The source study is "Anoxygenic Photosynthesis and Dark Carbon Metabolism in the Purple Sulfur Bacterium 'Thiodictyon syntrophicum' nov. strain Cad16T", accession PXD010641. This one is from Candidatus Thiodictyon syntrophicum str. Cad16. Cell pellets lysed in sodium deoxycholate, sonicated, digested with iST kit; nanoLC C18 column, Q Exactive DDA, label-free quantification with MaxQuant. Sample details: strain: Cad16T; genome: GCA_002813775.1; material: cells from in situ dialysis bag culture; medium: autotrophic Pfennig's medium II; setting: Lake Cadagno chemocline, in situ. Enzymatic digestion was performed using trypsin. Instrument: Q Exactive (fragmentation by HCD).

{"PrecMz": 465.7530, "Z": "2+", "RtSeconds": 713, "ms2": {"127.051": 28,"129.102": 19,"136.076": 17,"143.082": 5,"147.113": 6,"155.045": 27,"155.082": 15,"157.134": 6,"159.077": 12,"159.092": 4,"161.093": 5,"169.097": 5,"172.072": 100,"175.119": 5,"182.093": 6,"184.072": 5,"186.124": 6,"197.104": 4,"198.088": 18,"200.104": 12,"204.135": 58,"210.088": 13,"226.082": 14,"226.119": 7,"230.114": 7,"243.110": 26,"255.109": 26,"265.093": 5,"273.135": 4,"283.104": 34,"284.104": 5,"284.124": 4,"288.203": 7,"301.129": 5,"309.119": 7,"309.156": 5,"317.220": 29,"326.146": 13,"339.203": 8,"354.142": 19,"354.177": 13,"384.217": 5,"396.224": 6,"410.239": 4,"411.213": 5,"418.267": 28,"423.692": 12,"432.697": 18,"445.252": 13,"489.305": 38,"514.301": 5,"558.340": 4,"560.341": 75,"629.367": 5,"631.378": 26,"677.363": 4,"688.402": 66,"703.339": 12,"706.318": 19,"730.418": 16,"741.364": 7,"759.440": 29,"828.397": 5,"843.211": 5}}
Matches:
1. GNAGAAATIGK 99%
Chemical formula: C38H67N13O14; Calculated monoisotopic mass: 929.4930 Da; Intensity explained: 60%; From protein: Large ribosomal subunit protein uL18 (rplR, A0A2K8UDR5); Protein positions: 67-77; Observed mass: 929.491 Da; Stretches of unproven order: G1-N2
Assignments: 147.113 = y1+; 204.135 = y2+; 317.220 = y3+; 418.267 = y4+; 489.305 = y5+; 560.341 = y6+; 631.378 = y7+; 688.402 = y8+; 759.440 = y9+; 172.072 = b2+; 243.110 = b3+; 129.102 = y1-H2O+; 186.124 = y2-H2O+; 155.045 = b2-NH3+; 226.082 = b3-NH3+; 283.104 = b4-NH3+; 354.142 = b5-NH3+; 143.082 = internal AA; 200.104 = internal AGA